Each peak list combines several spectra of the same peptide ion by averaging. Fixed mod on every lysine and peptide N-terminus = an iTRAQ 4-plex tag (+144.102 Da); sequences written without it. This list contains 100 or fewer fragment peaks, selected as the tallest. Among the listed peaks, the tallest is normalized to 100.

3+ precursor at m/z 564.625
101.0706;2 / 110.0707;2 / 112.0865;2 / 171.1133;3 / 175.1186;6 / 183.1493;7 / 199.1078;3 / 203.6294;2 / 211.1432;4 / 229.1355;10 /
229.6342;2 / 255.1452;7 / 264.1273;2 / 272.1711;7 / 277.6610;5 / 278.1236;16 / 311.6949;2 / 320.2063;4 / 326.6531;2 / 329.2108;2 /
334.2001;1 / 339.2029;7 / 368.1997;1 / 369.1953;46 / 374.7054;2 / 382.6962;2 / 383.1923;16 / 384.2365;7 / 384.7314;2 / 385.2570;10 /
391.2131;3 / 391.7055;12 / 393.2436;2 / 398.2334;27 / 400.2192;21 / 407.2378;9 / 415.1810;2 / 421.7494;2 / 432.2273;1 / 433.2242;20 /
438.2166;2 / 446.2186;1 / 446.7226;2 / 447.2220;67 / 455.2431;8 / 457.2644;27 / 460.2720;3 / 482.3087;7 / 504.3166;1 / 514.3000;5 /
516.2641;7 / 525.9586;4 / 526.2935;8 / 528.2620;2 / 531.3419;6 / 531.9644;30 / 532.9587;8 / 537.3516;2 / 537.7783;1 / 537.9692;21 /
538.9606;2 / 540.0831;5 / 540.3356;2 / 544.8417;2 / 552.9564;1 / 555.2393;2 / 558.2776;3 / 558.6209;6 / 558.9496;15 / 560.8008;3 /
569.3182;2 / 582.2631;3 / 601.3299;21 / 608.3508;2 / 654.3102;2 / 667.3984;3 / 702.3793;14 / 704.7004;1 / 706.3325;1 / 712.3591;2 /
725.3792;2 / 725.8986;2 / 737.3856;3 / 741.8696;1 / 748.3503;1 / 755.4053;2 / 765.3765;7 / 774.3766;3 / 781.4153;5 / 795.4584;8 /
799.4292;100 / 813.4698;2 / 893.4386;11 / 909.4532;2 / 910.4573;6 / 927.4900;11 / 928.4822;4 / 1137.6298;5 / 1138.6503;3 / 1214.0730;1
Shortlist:
1. SRS[Phospho]PLQPTSEIPR (confidence 0.60)
2. S[Phospho]RSPLQPTSEIPR (confidence 0.40)
Taxon: Mus musculus
Peaks accounted for (top candidate): 175.1186 [y1+], 272.1711 [y2+], 385.2570 [y3+], 514.3000 [y4+], 601.3299 [y5+], 702.3793 [y6+], 799.4292 [y7+], 400.2192 [y7++], 927.4900 [y8+], 1137.6298 [y10+], 569.3182 [y10++], 555.2393 [b3+], 278.1236 [b3++], 326.6531 [b4++], 765.3765 [b5+], 383.1923 [b5++], 893.4386 [b6+], 447.2220 [b6++], 654.3102 [b10++], 255.1452 [y2-NH3+], 781.4153 [y7-H2O+], 391.2131 [y7-H2O++], 391.7055 [y7-NH3++], 910.4573 [y8-NH3+], 455.2431 [y8-H2O++], 560.8008 [y10-NH3++], 457.2644 [b3-H3PO4+], 229.1355 [b3-H3PO4++], 277.6610 [b4-H3PO4++], 667.3984 [b5-H3PO4+], 748.3503 [b5-NH3+], 334.2001 [b5-H3PO4++], 795.4584 [b6-H3PO4+], 398.2334 [b6-H3PO4++], 438.2166 [b6-H2O++], 737.3856 [a5+], 531.9644 [precursor-H3PO4+++], 558.6209 [precursor-H2O+++], 558.9496 [precursor-NH3+++], 171.1133 [int(PT-CO)], 183.1493 [int(PL-CO)], 199.1078 [int(PT)], 211.1432 [int(PL)], 339.2029 [int(PLQ)], 415.1810 [int(PTSE)], 528.2620 [int(PTSEI)], 101.0706 [imm. Q], 112.0865 [imm. R-NH3], 229.6342 [b3-H3PO4++ iso1], 928.4822 [y8+ iso1], 1138.6503 [y10+ iso1]

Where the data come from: The sample material stems from Mus musculus. The spectra were recorded with HCD fragmentation.